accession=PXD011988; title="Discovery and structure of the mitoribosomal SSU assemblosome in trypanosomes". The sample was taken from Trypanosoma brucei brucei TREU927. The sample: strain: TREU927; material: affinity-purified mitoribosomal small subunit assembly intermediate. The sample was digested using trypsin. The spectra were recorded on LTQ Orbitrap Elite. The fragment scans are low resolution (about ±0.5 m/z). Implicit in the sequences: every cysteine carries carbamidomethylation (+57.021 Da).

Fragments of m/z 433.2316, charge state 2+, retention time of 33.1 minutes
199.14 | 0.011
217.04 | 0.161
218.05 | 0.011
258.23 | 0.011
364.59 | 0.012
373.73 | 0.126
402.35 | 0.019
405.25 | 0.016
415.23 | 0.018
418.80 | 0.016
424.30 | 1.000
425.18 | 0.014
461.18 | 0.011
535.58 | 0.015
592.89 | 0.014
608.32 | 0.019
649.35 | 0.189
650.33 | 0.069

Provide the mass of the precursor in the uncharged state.
Evaluating 2 × (m/z − 1.00728) gives 864.449 Da.

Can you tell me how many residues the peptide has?
Peptide length = 7 residues.

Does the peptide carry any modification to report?
No reportable modification.

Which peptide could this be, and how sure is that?
TRFPFPT, very strong, 99%

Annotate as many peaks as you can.
424.30 -> precursor-18^2+, 649.35 -> b_5, 217.04 -> y_2, 373.73 -> b_6^2+ or y_6-18^2+, 650.33 -> b_5 isotope

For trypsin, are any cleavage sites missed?
Cleavage was missed after R2, for a total of 1.

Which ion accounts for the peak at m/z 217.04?
m/z 217.04 is assigned as y_2, that is, the last 2 residues (PT), charge 1+.